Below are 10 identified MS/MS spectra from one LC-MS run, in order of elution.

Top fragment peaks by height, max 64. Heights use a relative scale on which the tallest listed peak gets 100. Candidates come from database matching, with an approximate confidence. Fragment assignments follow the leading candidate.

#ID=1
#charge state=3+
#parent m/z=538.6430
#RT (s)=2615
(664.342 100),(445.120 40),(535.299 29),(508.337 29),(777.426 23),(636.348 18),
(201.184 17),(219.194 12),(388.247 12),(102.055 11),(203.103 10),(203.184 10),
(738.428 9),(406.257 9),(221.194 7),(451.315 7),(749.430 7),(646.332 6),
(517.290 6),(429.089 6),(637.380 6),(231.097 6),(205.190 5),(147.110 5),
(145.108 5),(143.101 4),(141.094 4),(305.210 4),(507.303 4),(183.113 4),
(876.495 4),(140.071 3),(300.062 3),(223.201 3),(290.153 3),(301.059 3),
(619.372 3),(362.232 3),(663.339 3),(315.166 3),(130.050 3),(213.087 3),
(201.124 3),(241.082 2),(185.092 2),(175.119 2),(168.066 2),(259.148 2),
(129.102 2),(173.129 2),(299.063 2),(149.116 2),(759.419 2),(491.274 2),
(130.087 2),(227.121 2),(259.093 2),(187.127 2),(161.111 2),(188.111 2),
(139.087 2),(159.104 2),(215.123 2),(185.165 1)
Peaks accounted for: y1 +K(+304.21) (451.315) | y2 +G (508.337) | y3 +E (637.380) | y4 +T (738.428) | b1 +(+304.21)-T (406.257) | b2 +E (535.299) | b3 +E (664.342) | b4 +I (777.426) | b5 +V (876.495) | y3-H2O (619.372) | b2-H2O (517.290) | b3-H2O (646.332) | b4-H2O (759.419) | a2 (507.303) | a3 (636.348) | a4 (749.430) | internal-VT-CO (173.129) | internal-VT-H2O (183.113) | internal-VT (201.124) | internal-TE-CO (203.103) | internal-TE-H2O (213.087) | internal-TE (231.097) | internal-EE-H2O (241.082) | internal-EE (259.093) | E immonium (102.055) | cleaved tag (305.210)
Rank 1: (+304.21)-TEEIVTEGK(+304.21), very strong, 99%
Chemical formula: C56[13C]14H120N16[15N]2O24
Calculated mass: 1612.9133 Da
Error: -3.8 ppm
Intensity explained: 62%
Source protein: Acyl-coenzyme A diphosphatase NUDT19 (Nudt19, Q6AYD9)
Protein positions: 308-316

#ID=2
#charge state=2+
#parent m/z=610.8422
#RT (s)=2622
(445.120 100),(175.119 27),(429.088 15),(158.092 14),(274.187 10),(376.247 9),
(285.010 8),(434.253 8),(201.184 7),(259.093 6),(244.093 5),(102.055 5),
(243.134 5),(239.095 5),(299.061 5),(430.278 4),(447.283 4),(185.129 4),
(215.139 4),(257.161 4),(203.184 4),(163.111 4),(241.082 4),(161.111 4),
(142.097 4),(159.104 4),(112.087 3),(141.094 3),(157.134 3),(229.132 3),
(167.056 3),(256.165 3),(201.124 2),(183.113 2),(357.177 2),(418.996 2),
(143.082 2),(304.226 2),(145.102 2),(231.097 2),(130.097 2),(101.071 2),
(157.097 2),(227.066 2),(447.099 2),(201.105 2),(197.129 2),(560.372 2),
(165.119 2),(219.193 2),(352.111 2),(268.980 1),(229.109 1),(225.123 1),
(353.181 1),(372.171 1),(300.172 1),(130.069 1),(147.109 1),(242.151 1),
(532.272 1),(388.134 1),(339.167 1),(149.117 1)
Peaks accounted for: y1 +R (175.119) | y2 +V (274.187) | y4 +EE (532.272) | b1 +(+304.21)-A (376.247) | b2 +A (447.283) | b3 +L (560.372) | y1-NH3 (158.092) | y2-NH3 (257.161) | internal-LEE (372.171) | internal-EEE (388.134) | E immonium (102.055) | R-NH3 immonium (112.087)
Rank 1: (+304.21)-AALEEEVR, very strong, 99%
Chemical formula: C45[13C]7H89N14[15N]O18
Calculated mass: 1219.6715 Da
Error: -1.4 ppm
Intensity explained: 24%

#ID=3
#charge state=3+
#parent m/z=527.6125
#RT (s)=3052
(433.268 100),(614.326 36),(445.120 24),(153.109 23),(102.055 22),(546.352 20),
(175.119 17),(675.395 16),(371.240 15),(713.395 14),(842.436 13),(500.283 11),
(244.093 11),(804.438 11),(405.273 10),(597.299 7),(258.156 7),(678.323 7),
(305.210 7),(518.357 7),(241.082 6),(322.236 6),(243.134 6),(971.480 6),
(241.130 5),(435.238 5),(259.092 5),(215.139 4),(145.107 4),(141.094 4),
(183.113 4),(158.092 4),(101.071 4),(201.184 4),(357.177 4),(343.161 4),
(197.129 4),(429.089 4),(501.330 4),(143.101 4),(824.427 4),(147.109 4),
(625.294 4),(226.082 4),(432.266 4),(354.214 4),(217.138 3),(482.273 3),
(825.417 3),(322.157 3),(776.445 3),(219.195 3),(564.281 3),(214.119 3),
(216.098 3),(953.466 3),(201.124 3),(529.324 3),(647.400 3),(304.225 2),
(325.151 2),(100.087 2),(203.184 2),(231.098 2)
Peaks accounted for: y1 +R (175.119) | y2 +M(+15.99) (322.157) | y3 +L (435.238) | y4 +E (564.281) | y5 +N (678.323) | b1 +(+304.21)-Q (433.268) | b2 +I (546.352) | b3 +E (675.395) | b4 +E (804.438) | y1-NH3 (158.092) | y2-CH4SO (258.156) | y3-CH4SO (371.240) | y4-CH4SO (500.283) | y5-CH4SO (614.326) | y6-CH4SO (713.395) | y7-CH4SO (842.436) | y8-CH4SO (971.480) | b2-NH3 (529.324) | a1 (405.273) | a2 (518.357) | a3 (647.400) | a4 (776.445) | internal-EVN-H2O (325.151) | internal-EVN (343.161) | internal-NEL (357.177) | Q immonium (101.071) | E immonium (102.055) | cleaved tag (305.210)
Rank 1: (+304.21)-QIEEVNELM(+15.99)R, very strong, 99%
Chemical formula: C59[13C]7H113N18[15N]O23S
Calculated mass: 1579.8183 Da
Error: -1.6 ppm
Intensity explained: 66%
Source protein: DnaJ homolog subfamily C member 2 (Dnajc2, Q7TQ20)
Protein positions: 414-423

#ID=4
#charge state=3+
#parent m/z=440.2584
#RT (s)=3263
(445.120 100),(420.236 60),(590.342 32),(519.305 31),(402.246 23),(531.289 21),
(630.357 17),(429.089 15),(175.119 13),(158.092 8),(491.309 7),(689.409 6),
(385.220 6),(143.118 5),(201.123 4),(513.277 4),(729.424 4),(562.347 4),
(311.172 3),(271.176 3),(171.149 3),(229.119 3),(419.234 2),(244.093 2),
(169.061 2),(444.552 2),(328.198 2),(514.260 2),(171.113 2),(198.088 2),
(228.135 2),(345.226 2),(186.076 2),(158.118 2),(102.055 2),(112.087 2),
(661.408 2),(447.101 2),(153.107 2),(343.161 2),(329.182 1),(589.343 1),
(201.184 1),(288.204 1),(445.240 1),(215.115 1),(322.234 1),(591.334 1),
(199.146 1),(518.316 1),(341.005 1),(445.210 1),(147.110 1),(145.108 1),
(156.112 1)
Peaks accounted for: y1 +R (175.119) | y2 +L (288.204) | y3 +G (345.226) | y4 +G (402.246) | y5 +E (531.289) | y6 +V (630.357) | y7 +V (729.424) | b1 +(+304.21)-D (420.236) | b2 +V (519.305) | b3 +A (590.342) | b4 +V (689.409) | y1-NH3 (158.092) | y2-NH3 (271.176) | y3-NH3 (328.198) | y4-NH3 (385.220) | y5-H2O (513.277) | y5-NH3 (514.260) | a2 (491.309) | a3 (562.347) | internal-VA-CO (143.118) | internal-VA (171.113) | internal-VV-CO (171.149) | internal-VV (199.146) | internal-VE-CO (201.123) | internal-GGL (228.135) | internal-VE (229.119) | internal-EGG (244.093) | internal-VEGG (343.161) | E immonium (102.055) | R-NH3 immonium (112.087)
Rank 1: (+304.21)-DVAVVEGGLR, very strong, 99%
Chemical formula: C50[13C]7H99N16[15N]O18
Calculated mass: 1317.7559 Da
Error: -1.9 ppm
Intensity explained: 64%

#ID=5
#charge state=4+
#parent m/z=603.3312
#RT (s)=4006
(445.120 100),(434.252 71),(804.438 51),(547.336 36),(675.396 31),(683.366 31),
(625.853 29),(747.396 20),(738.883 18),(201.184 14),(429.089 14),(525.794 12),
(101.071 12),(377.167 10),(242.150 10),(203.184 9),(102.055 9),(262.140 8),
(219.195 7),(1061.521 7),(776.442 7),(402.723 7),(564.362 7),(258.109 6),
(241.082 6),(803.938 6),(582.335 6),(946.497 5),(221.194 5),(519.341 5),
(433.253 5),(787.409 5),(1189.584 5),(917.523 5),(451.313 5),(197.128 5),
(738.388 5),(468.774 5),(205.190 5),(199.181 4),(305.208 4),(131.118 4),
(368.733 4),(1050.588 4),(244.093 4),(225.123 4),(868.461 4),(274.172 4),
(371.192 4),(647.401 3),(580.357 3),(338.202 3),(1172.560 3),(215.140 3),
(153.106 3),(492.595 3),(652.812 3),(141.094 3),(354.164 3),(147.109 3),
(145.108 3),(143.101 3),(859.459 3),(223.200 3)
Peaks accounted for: y1 +K(+304.21) (451.313) | y2 +E (580.357) | y3 2+ +R (368.733) | y4 2+ +E (433.253) | y5 2+ +A (468.774) | y6 +N (1050.588) | y6 2+ (525.794) | y7 2+ +L (582.335) | y8 2+ +S (625.853) | y9 2+ +D (683.366) | y10 2+ +Q (747.396) | y11 2+ +L (803.938) | y12 2+ +E (868.461) | b1 +(+304.21)-E (434.252) | b2 +L (547.336) | b3 +Q (675.396) | b4 +E (804.438) | b5 +L (917.523) | y10-H2O 2+ (738.388) | y10-NH3 2+ (738.883) | y12-H2O 2+ (859.459) | b4-NH3 (787.409) | a2 (519.341) | a3 (647.401) | a4 (776.442) | internal-LQ (242.150) | internal-QD (244.093) | internal-QE (258.109) | internal-LQE (371.192) | Q immonium (101.071) | E immonium (102.055) | cleaved tag (305.208)
Rank 1: (+304.21)-ELQELQDSLNAEREK(+304.21), very strong, 99%
Chemical formula: C88[13C]14H172N28[15N]2O36
Calculated mass: 2409.2961 Da
Error: -0.2 ppm
Intensity explained: 61%
Source protein: Nucleoprotein TPR (Tpr, F1MA98)
Protein positions: 1234-1248

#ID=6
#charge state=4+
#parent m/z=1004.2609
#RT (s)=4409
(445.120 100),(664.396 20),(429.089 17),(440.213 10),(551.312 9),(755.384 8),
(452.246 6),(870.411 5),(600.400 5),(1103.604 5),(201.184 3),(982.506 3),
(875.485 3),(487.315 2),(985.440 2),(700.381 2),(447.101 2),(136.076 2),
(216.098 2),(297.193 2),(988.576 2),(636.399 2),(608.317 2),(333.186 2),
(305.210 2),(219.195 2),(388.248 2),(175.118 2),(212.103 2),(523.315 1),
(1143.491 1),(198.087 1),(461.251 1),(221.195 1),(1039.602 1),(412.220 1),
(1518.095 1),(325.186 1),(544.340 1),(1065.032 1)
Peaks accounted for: y1 +R (175.118) | y3 +GT (333.186) | y4 +Q (461.251) | y5 +F (608.317) | y6 +F (755.384) | y7 +D (870.411) | y8 +D (985.440) | y10 +SA (1143.491) | b1 +(+304.21)-M(+15.99) (452.246) | b2 +V (551.312) | b3 +I (664.396) | b6 +PGG (875.485) | b7 +I (988.576) | b8 +D (1103.604) | b2-CH4SO (487.315) | b3-CH4SO (600.400) | b8-CH4SO (1039.602) | a2 (523.315) | a3 (636.399) | internal-PGG (212.103) | internal-IPGG (325.186) | internal-PGGID (440.213) | Y immonium (136.076) | cleaved tag (305.210)
Rank 1: (+304.21)-M(+15.99)VIPGGIDVNTYLQK(+304.21)PSQGM(+15.99)TSADDFFQGTR, strong, 90%
Chemical formula: C161[13C]14H277N45[15N]2O56S2
Calculated mass: 4013.0124 Da
Error: +0.5 ppm
Intensity explained: 40%
Source protein: Dihydropyrimidinase-related protein 1 (Crmp1, Q62950)
Protein positions: 64-94

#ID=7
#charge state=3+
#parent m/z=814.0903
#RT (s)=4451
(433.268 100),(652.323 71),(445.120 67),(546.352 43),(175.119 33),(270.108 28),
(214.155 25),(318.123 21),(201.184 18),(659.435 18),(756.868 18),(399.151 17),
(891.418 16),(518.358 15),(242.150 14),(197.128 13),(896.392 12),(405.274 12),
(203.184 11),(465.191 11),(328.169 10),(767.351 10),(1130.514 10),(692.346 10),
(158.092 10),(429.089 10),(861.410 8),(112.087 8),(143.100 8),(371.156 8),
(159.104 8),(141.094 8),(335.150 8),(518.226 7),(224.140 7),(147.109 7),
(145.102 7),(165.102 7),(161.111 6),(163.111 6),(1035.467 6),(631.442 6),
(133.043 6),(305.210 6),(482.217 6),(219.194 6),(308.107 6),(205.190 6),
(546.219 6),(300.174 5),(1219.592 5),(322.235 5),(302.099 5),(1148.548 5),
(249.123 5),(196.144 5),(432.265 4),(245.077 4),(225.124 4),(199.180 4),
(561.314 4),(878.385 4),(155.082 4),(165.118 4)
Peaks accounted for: y1 +R (175.119) | y2 +C(+57.02) (335.150) | y3 +F (482.217) | y5 +GL (652.323) | y6 +D (767.351) | y7 +E (896.392) | y11 2+ (692.346) | y12 2+ +E (756.868) | y15 2+ +PGD (891.418) | b1 +(+304.21)-Q (433.268) | b2 +L (546.352) | b3 +I (659.435) | y1-NH3 (158.092) | y2-NH3 (318.123) | y3-NH3 (465.191) | y7-H2O (878.385) | y8-NH3 (1035.467) | y9-NH3 (1148.548) | y10-NH3 (1219.592) | a1 (405.274) | a2 (518.358) | a3 (631.442) | internal-PG (155.082) | internal-DE (245.077) | internal-PGD (270.108) | internal-GDE (302.099) | internal-FC(+57.02) (308.107) | internal-PGDE (399.151) | internal-PGDEF (546.219) | R-NH3 immonium (112.087) | C(cam) immonium (133.043) | cleaved tag (305.210)
Rank 1: (+304.21)-QLIPGDEFALREDGLFC(+57.02)R, very strong, 99%
Chemical formula: C101[13C]7H170N29[15N]O32S
Calculated mass: 2439.2523 Da
Error: -1.3 ppm
Intensity explained: 62%
Source protein: Insulin gene enhancer protein ISL-1 (Isl1, P61374)
Protein positions: 113-130

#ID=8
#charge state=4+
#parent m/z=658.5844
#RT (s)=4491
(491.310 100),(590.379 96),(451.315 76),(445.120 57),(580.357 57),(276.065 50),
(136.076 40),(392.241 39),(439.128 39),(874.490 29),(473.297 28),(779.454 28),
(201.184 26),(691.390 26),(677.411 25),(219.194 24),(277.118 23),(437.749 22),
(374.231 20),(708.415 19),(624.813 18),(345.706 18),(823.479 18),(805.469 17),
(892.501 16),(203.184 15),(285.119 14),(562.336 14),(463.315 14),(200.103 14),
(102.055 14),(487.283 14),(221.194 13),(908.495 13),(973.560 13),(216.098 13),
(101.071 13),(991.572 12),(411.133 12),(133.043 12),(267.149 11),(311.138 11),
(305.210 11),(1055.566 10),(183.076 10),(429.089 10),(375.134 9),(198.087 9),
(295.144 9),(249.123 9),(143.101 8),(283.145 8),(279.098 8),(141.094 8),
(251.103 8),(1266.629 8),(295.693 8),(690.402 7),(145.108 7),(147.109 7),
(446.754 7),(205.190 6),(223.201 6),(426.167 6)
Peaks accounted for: y1 +K(+304.21) (451.315) | y2 +E (580.357) | y3 +Q (708.415) | y4 +A (779.454) | y5 +E (908.495) | y6 +F (1055.566) | b1 +(+304.21)-S (392.241) | b2 +V (491.310) | b3 +V (590.379) | b4 +S (677.411) | b5 +Q (805.469) | b6 +S (892.501) | b7 +V (991.572) | b9 +C(+57.02)D (1266.629) | y3-H2O (690.402) | y3-NH3 (691.390) | y3-H2O 2+ (345.706) | b2-H2O (473.297) | b6-H2O (874.490) | b7-H2O (973.560) | a2 (463.315) | internal-SQ-H2O (198.087) | internal-AQ (200.103) | internal-SQ (216.098) | internal-FE-CO (249.123) | internal-DY-CO (251.103) | internal-FF-CO (267.149) | internal-C(+57.02)D (276.065) | internal-FE (277.118) | internal-DY (279.098) | internal-YF-CO (283.145) | internal-FF (295.144) | internal-YF (311.138) | internal-VC(+57.02)D (375.134) | internal-DYF (426.167) | internal-C(+57.02)DY (439.128) | Q immonium (101.071) | E immonium (102.055) | C(cam) immonium (133.043) | Y immonium (136.076) | cleaved tag (305.210)
Rank 1: (+304.21)-SVVSQSVC(+57.02)DYFFEAQEK(+304.21), very strong, 99%
Chemical formula: C103[13C]14H179N27[15N]2O37S
Calculated mass: 2630.3148 Da
Error: -2.4 ppm
Intensity explained: 74%
Source protein: AP-3 complex subunit mu-1 (Ap3m1, P53676)
Protein positions: 22-38

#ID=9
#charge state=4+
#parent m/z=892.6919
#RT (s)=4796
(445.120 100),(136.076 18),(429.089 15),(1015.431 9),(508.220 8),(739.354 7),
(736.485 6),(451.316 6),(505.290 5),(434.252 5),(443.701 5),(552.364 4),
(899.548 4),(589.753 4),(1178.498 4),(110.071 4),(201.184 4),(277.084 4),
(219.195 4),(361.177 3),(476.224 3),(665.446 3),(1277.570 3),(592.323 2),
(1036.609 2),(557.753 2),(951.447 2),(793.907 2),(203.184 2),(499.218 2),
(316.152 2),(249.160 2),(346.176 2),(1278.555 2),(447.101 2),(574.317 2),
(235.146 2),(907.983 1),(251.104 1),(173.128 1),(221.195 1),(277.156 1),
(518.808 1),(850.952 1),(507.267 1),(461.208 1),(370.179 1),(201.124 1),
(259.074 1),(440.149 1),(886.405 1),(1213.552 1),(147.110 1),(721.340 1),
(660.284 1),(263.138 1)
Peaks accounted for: y1 +K(+304.21) (451.316) | y2 +T (552.364) | y3 +L (665.446) | y4 +A (736.485) | y5 +Y (899.548) | y6 +H (1036.609) | y6 2+ (518.808) | y11 2+ (793.907) | b1 +(+304.21)-E (434.252) | b2 +A (505.290) | b3 +S (592.323) | b4 +M(+15.99) (739.354) | b6 +M(+15.99)E (1015.431) | b7 +Y (1178.498) | b8 +V (1277.570) | b3-H2O (574.317) | b4-H2O (721.340) | b6-CH4SO (951.447) | b8-CH4SO (1213.552) | internal-SLD (316.152) | internal-M(+15.99)EY (440.149) | H immonium (110.071) | Y immonium (136.076) | b8 M+1 (1278.555)
Rank 1: (+304.21)-EASM(+15.99)M(+15.99)EYVLYSLDLYNDSAHYALTK(+304.21), very strong, 99%
Chemical formula: C145[13C]14H243N35[15N]2O51S2
Calculated mass: 3566.7410 Da
Error: -0.7 ppm
Intensity explained: 35%

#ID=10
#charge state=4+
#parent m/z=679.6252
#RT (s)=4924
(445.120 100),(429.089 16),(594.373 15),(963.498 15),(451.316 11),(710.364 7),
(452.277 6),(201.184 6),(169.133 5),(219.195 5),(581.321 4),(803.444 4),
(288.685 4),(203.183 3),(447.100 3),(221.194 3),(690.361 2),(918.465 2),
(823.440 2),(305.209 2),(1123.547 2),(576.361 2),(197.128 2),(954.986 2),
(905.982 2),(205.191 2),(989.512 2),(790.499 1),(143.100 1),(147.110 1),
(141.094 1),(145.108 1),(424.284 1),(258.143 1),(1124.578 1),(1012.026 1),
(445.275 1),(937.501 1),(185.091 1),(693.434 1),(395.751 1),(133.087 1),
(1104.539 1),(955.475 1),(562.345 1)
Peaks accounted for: y1 +K(+304.21) (451.316) | b1 +(+304.21)-F (452.277) | b2 +E (581.321) | b3 +E (710.364) | b4 +L (823.440) | b5 +N (937.501) | b7 +AD (1123.547) | b13 2+ (905.982) | y2-H2O (562.345) | b17-NH3 2+ (1124.578) | a1 (424.284) | cleaved tag (305.209)
Rank 1: (+304.21)-FEELNADLFRGTLEPVEK(+304.21), strong, 90%
Chemical formula: C109[13C]14H195N29[15N]2O37
Calculated mass: 2714.4741 Da
Error: -0.9 ppm
Intensity explained: 16%
Source protein: Heat shock-related 70 kDa protein 2 (Hspa2, P14659)
Protein positions: 305-322

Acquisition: Species of origin: Rattus rattus. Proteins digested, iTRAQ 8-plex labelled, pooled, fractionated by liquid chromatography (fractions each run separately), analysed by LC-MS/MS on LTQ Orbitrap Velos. The sample: material: INS-1E insulinoma cells; strain: INS-1E. Peptides were generated by digestion with trypsin. The mass spectrometer used was LTQ Orbitrap Velos, with HCD as the fragmentation method.